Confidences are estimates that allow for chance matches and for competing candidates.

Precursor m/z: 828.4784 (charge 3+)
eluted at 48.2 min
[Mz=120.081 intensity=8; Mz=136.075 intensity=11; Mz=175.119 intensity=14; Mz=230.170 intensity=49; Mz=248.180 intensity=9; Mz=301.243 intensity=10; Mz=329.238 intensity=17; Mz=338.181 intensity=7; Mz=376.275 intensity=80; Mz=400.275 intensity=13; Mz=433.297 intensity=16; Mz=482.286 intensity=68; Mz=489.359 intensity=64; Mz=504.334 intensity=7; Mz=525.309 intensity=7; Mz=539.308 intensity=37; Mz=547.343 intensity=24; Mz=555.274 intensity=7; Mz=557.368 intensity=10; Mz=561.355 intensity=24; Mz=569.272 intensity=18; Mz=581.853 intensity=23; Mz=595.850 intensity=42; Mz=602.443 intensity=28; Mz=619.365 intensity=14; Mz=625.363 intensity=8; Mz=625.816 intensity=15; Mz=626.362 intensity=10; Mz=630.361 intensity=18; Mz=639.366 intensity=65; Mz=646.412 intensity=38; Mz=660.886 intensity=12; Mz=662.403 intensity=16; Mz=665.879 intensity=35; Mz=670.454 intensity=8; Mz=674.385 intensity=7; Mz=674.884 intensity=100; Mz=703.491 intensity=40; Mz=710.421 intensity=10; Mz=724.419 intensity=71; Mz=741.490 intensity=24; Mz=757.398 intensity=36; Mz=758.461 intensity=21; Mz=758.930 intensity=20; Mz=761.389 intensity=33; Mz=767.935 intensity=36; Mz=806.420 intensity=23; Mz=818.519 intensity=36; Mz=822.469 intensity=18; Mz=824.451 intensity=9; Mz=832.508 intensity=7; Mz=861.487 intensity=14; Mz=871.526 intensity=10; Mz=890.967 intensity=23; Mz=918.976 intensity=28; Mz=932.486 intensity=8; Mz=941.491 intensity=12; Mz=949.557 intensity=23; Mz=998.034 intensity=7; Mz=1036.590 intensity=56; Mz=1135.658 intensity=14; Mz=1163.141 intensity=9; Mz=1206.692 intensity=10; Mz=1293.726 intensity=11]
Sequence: (+229.16)-K(+229.16)FNDNLSAVSMDTLLK(+229.16) (high)
Modifications: a TMT 6/10/11-plex tag on the N-terminus, a TMT 6/10/11-plex tag on K1 and a TMT 6/10/11-plex tag on K16
Formula: C102[13C]12H190N23[15N]3O32S
Share of listed intensity explained: 64%
Cleavages seen: 12 of 15
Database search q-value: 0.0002
Protein match: Iron-sulfur cluster carrier protein (DQK91_06910, A0A6P1ZIJ5)
Position in protein: 101-116
Precursor neutral mass: 2482.413 Da
Fragment annotation: 674.88 -> b8²⁺; 376.28 -> y1; 724.42 -> b9²⁺; 482.29 -> b4²⁺; 639.37 -> b7²⁺; 489.36 -> y2; 1036.59 -> y7; 230.17 -> whole tag; 595.85 -> b6²⁺; 703.49 -> y4; 539.31 -> b5²⁺; 818.52 -> y5; 767.94 -> b10²⁺; 665.88 -> b8-H2O²⁺; 602.44 -> y3; 949.56 -> y6; 890.97 -> b12²⁺; 758.93 -> b10-H2O²⁺; 822.47 -> p-H2O³⁺; 630.36 -> b7-H2O²⁺; 1135.66 -> y8; 941.49 -> b13²⁺; 1293.73 -> y10; 1206.69 -> y9; 824.45 -> b11-H2O²⁺; 120.08 -> F immonium; 932.49 -> b13-H2O²⁺; 998.03 -> b14²⁺

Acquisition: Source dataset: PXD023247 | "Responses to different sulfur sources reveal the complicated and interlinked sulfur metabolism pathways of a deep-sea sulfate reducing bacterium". Species of origin: Oceanidesulfovibrio marinus. Recorded for this sample: run type: fraction series; strain: CS1; material: cells. Proteins were cut into peptides with trypsin. Instrument: Q Exactive Plus; fragmentation: HCD.